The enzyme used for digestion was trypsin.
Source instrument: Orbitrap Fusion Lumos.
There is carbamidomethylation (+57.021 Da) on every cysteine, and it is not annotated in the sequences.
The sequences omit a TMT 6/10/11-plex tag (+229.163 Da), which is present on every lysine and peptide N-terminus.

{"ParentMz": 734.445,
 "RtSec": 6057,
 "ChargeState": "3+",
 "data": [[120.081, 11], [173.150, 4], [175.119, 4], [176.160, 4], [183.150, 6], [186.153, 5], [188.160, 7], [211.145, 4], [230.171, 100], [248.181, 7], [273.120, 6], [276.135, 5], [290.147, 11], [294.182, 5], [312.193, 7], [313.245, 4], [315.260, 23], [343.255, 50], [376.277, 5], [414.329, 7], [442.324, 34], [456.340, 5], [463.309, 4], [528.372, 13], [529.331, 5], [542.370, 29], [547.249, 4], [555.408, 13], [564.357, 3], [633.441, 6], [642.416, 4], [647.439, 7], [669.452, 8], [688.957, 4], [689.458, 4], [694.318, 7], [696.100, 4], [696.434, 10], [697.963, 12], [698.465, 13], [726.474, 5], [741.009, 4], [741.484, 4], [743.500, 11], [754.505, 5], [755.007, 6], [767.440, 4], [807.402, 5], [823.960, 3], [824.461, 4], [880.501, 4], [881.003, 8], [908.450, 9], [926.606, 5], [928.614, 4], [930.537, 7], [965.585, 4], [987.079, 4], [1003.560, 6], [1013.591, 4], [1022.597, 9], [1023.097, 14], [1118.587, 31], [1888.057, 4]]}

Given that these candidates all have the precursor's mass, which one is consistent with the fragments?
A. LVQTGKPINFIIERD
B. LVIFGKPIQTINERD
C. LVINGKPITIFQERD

Selected: C, LVINGKPITIFQERD.

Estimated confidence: 99%
Fragment annotation: 120.081 = immonium F; 183.150 = internal PI-28; 211.145 = internal PI; 230.171 = tag ion; 273.120 = y2-17; 276.135 = internal FQ; 290.147 = y2; 294.182 = internal PIT-18; 312.193 = internal PIT; 315.260 = a1; 343.255 = b1; 414.329 = a2; 442.324 = b2; 529.331 = internal NGK; 542.370 = b6^2; 547.249 = y4; 555.408 = b3; 642.416 = internal INGK; 647.439 = b8^2; 669.452 = b4; 688.957 = b9-18^2; 689.458 = b9-18^2 M+1; 694.318 = y5; 697.963 = b9^2; 698.465 = b9^2 M+1; 726.474 = b5; 754.505 = b10^2; 755.007 = b10^2 M+1; 807.402 = y6; 823.960 = y12^2; 824.461 = y12^2 M+1; 880.501 = y13^2; 881.003 = y13^2 M+1; 908.450 = y7; 1118.587 = y9